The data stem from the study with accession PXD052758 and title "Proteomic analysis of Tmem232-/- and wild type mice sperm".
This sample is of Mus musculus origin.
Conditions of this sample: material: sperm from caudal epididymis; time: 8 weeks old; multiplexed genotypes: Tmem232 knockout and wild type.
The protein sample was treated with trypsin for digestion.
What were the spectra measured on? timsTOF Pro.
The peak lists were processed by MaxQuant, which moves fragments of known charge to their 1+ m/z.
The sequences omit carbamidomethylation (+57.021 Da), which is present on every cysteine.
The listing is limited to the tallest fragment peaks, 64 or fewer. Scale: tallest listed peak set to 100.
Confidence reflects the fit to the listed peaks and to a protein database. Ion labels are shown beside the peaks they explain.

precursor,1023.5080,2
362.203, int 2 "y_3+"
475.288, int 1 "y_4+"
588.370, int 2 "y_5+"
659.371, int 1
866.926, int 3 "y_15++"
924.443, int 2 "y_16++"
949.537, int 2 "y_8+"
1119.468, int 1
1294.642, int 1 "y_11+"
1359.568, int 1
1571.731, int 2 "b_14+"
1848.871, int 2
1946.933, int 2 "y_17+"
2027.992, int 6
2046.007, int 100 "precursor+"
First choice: VVDGSFFSEEPLELLSQK with a sodium ion in place of a proton (+21.982 Da); the site is not settled
Assignment confidence: low
Measured neutral mass: 2045.001 Da